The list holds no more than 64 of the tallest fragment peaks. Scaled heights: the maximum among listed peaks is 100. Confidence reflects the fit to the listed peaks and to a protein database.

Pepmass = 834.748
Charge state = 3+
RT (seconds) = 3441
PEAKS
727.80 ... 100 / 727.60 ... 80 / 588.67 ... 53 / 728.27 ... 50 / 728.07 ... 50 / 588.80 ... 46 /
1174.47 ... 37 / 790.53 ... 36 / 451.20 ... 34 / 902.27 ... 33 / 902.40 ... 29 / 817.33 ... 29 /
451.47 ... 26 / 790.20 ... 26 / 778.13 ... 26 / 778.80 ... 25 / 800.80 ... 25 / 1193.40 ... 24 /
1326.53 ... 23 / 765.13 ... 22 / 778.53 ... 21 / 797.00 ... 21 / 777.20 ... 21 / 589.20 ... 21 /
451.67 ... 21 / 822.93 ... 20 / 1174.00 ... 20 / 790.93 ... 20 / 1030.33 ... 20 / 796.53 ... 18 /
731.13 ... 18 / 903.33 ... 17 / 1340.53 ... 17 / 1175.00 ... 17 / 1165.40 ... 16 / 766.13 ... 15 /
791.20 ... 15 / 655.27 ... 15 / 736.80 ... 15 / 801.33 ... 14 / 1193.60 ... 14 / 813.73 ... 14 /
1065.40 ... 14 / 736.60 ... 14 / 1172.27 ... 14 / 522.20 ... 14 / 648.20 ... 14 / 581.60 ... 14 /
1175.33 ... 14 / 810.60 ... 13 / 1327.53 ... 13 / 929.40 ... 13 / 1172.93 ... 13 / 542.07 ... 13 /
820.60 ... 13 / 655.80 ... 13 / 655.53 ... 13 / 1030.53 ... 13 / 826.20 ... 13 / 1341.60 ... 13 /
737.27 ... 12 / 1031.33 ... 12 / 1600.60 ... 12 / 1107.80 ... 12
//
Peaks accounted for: 731.13: y_5 | 929.40: y_7 +VV | 1030.33: y_8 +T | 1193.40: y_9 +Y | 1340.53: y_10 +F | 1600.60: y_12 +PY | 800.80: y_12++ | 765.13: b_4 | 902.27: b_5 +H | 451.67: b_5++ | 581.60: b_7++ +PY | 655.27: b_8++ +F | 736.80: b_9++ +Y | 1065.40: b_14++ | 727.80: b_9-H2O++ | 1341.60: y_10 iso1
First choice: [TMTpro]-EAMEHPYFYTVVK[Glutaryl]DQAR
Confidence: 70%
Other candidates: something unlisted 30%
Precursor neutral mass: 2501.222 Da

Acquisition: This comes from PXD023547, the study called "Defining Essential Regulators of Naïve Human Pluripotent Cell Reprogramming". The sample under study is from Homo sapiens. Digested with trypsin. Spectra were recorded on Orbitrap Fusion Lumos using CID fragmentation. Fragments were measured at unit resolution, so match them within 0.5 m/z.